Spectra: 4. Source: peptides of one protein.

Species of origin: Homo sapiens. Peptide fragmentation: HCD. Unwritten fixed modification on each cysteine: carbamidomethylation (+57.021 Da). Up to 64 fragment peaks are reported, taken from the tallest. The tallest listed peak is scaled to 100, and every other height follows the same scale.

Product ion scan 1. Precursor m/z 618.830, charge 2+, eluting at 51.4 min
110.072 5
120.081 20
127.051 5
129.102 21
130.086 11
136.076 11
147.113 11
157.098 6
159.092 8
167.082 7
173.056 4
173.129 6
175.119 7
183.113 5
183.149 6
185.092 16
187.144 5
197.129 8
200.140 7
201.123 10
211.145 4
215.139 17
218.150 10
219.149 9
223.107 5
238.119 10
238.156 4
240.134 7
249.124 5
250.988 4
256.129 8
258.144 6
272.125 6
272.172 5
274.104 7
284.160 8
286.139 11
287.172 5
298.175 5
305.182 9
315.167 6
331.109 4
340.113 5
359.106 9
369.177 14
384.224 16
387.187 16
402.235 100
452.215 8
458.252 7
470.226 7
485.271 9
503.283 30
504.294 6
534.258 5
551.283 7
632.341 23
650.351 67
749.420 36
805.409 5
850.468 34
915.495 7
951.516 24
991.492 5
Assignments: {"147.113": "y1 +K", "218.150": "y2 +A", "305.182": "y3 +S", "402.235": "y4 +P", "503.283": "y5 +T", "650.351": "y6 +F", "749.420": "y7 +V", "850.468": "y8 +T", "951.516": "y9 +T", "173.056": "b2 +GD", "286.139": "b3 +I", "387.187": "b4 +T", "129.102": "y1-H2O", "130.086": "y1-NH3", "200.140": "y2-H2O", "201.123": "y2-NH3", "287.172": "y3-H2O", "384.224": "y4-H2O", "485.271": "y5-H2O", "632.341": "y6-H2O", "369.177": "b4-H2O", "470.226": "b5-H2O", "258.144": "a3", "157.098": "internal PS-CO", "167.082": "internal PS-H2O", "185.092": "internal PS", "187.144": "internal IT-CO", "197.129": "internal IT-H2O", "215.139": "internal IT", "238.119": "internal PSA-H2O", "249.124": "internal FT", "256.129": "internal PSA", "120.081": "imm F"}
Best candidate: GDITTVFTPSAK
Confidence: confident

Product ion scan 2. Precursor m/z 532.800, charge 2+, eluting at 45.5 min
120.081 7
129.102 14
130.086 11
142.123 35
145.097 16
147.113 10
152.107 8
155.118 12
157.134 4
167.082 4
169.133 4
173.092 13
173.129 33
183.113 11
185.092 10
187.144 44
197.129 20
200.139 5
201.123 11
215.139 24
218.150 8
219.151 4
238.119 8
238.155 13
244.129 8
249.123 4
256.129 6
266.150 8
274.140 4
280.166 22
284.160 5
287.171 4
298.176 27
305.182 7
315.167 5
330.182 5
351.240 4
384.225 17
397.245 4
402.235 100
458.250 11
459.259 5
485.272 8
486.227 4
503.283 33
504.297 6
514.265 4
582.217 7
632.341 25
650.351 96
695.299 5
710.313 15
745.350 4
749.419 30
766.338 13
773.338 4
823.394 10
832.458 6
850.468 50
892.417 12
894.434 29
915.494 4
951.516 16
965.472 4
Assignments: {"147.113": "y1 +K", "218.150": "y2 +A", "305.182": "y3 +S", "402.235": "y4 +P", "503.283": "y5 +T", "650.351": "y6 +F", "749.419": "y7 +V", "850.468": "y8 +T", "951.516": "y9 +T", "215.139": "b2 +IT", "129.102": "y1-H2O", "130.086": "y1-NH3", "200.139": "y2-H2O", "201.123": "y2-NH3", "287.171": "y3-H2O", "384.225": "y4-H2O", "485.272": "y5-H2O", "632.341": "y6-H2O", "832.458": "y8-H2O", "197.129": "b2-H2O", "298.176": "b3-H2O", "397.245": "b4-H2O", "187.144": "a2", "167.082": "internal PS-H2O", "185.092": "internal PS", "238.119": "internal PSA-H2O", "249.123": "internal FT", "256.129": "internal PSA", "120.081": "imm F"}
Best candidate: ITTVFTPSAK
Confidence: fairly confident

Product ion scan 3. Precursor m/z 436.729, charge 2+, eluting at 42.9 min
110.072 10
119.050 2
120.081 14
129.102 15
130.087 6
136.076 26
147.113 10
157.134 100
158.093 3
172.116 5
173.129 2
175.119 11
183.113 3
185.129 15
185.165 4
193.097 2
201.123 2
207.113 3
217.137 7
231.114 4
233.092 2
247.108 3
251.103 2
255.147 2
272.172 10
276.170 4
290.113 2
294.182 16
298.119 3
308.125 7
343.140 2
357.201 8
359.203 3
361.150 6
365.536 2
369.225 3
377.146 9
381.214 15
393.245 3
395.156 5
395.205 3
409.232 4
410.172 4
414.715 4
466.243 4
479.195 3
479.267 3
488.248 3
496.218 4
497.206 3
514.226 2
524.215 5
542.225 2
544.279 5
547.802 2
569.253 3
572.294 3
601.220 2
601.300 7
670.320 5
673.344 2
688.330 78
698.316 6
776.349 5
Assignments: {"147.113": "y1 +K", "294.182": "y2 +F", "381.214": "y3 +S", "544.279": "y4 +Y", "601.300": "y5 +G", "688.330": "y6 +S", "185.129": "b2 +AI", "129.102": "y1-H2O", "130.087": "y1-NH3", "276.170": "y2-H2O", "670.320": "y6-H2O", "157.134": "a2", "173.129": "internal IS-CO", "183.113": "internal IS-H2O", "201.123": "internal IS", "233.092": "internal YS-H2O", "251.103": "internal YS", "290.113": "internal SGY-H2O", "308.125": "internal SGY", "395.156": "internal SGYS", "120.081": "imm F", "136.076": "imm Y"}
Best candidate: AISGYSFK
Confidence: confident

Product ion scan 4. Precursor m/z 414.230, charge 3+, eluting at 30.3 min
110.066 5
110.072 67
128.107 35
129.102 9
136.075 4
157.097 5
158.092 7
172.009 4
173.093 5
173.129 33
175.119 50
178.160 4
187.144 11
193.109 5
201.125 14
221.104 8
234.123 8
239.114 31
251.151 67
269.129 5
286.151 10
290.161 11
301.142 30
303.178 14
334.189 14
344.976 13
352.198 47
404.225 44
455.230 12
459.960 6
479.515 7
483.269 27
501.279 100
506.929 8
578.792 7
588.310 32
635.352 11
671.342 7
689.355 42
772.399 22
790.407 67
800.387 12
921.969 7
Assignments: {"175.119": "y1 +R", "303.178": "y2 +Q", "404.225": "y3 +T", "501.279": "y4 +P", "588.310": "y5 +S", "689.355": "y6 +T", "790.407": "y7 +T", "201.125": "b2 +VT", "158.092": "y1-NH3", "286.151": "y2-NH3", "483.269": "y4-H2O", "671.342": "y6-H2O", "772.399": "y7-H2O", "455.230": "y8-H2O++", "635.352": "b6-H2O", "173.129": "a2", "221.104": "internal HT-H2O", "239.114": "internal HT", "251.151": "internal LH", "334.189": "internal TLH-H2O", "352.198": "internal TLH", "110.072": "imm H"}
Best candidate: VTLHTTSPTQR
Confidence: fairly confident

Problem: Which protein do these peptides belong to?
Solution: Coagulation factor XI (F11, P03951).

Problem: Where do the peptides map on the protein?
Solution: GDITTVFTPSAK (33-44), ITTVFTPSAK (35-44), AISGYSFK (94-101), VTLHTTSPTQR (403-413).

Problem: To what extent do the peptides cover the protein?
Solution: Of the 625 residues in the protein, the peptides cover 31, or 5%.